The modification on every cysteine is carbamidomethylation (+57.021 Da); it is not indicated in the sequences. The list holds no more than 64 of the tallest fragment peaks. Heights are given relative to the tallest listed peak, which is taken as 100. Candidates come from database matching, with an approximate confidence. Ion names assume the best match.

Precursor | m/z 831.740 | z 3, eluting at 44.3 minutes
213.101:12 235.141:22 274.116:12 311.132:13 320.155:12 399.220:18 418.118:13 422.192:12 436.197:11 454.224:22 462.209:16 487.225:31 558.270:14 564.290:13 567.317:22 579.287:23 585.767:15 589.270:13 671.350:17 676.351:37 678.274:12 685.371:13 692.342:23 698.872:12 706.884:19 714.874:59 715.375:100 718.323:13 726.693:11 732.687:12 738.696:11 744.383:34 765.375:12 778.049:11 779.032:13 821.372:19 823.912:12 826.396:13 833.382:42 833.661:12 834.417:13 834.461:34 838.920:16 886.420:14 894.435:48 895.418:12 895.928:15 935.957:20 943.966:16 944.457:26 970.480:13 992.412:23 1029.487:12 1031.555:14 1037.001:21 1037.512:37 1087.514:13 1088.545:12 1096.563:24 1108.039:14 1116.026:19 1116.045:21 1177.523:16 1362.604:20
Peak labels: a2 235.14 | b3 320.16 | b5-H2O 589.27 | y12-H2O 2+ 671.35 | y5 676.35 | y13 2+ 744.38 | b7 821.37 | y16 2+ 894.44 | y17 2+ 943.97 | y8 1031.56 | y18 2+ 1037.00 | y19 2+ 1087.51 | y20 2+ 1116.05
Possible sequences: {"YVGTWVN(+0.98)GQQEGAAELIHLNHR": "medium"}
Neutral mass: 2492.198 Da

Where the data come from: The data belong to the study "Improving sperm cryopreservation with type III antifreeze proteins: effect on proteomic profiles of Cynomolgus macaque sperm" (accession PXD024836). Sample details: organism: Macaca fascicularis; material: sperm. Digestion: trypsin. The experiment used timsTOF Pro as its mass spectrometer.